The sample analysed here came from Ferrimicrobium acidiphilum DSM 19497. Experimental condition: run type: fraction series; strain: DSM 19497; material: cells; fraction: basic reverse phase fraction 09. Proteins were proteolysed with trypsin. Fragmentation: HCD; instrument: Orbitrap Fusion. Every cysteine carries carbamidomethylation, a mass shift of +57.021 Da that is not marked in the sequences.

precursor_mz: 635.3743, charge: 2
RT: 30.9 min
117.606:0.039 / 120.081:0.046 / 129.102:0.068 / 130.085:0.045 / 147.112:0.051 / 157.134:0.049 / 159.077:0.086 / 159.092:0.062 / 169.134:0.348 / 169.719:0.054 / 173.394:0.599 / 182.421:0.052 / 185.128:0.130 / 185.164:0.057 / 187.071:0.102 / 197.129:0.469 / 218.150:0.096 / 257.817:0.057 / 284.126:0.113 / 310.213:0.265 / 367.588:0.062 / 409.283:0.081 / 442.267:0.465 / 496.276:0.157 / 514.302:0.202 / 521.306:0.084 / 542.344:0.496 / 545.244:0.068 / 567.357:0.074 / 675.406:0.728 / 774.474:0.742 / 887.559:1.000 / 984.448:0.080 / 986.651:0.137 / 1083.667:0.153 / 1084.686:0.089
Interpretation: GQ[+0.9840]PVLVGTISVAK, near certain
PTMs: deamidation on Q2
Elemental formula: C57H100N14O18
Monoisotopic mass: 1268.7340 Da
Precursor mass error: +0.0 ppm
Backbone bonds with an ion: 7 of 12
Protein: Protein translocase subunit SecA (secA, A0A0D8FVV7)
Residues: 430-442
Protein's organism: Ferrimicrobium acidiphilum
Neutral mass: 1268.734 Da
Order not fixed by the main ion series: G1-Q2, G7-V11
Fragment annotation: {"y1-H2O": 129.102, "y1-NH3": 130.085, "y1": 147.112, "a2": 159.077, "int PV-CO": 169.134, "b2": 187.071, "int PV": 197.129, "y2": 218.150, "b3": 284.126, "int PVL": 310.213, "int PVLV": 409.283, "b5": 496.276, "y11++": 542.344, "y7": 675.406, "y8": 774.474, "y9": 887.559, "y11": 1083.667}